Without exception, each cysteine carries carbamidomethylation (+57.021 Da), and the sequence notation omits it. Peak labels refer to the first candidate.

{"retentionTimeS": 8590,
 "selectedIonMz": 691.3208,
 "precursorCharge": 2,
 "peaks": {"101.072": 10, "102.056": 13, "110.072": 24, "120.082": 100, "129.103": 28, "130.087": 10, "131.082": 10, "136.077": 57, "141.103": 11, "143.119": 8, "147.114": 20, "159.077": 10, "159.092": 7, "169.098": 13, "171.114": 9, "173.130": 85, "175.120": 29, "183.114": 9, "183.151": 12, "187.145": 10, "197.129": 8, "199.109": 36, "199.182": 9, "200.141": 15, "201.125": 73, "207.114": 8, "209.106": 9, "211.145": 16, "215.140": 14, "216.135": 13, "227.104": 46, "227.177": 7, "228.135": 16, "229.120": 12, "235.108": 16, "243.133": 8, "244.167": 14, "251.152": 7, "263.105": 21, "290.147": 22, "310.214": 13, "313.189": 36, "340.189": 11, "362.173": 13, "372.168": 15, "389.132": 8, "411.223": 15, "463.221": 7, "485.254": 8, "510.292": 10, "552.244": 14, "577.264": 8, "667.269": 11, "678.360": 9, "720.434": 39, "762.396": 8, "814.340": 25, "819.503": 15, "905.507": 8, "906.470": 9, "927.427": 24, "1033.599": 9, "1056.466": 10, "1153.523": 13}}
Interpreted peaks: y1 175.12, y2 290.15, y4 552.24, y5 667.27, y6 814.34, y7 927.43, y8 1056.47, y9 1153.52, y9²⁺ 577.26, b2 229.12, a2 201.13, int(LPE) 340.19, immonium E 102.06, immonium F 120.08
Leading candidate: DLPELFDFDDR [high, 99%]
PTMs: none
Error: +5.3 ppm
Explained intensity: 31%
Observed mass: 1380.627 Da
Probable second peptide in the scan: SLFDVVPLVTYK/2 at m/z 690.90, with y1 147.11, y3 411.22, b4 463.22, y4 510.29, y6 720.43, y7 819.50, y9 1033.60

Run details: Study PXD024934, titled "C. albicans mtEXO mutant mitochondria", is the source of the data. Species sampled: Candida albicans. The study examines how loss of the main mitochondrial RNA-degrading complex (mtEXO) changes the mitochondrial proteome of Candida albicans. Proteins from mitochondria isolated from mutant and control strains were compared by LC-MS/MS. Recorded for this sample: material: isolated mitochondria; extract: FASP trypsin digest. The proteins underwent trypsin digestion. Instrument: LTQ Orbitrap Elite, HCD.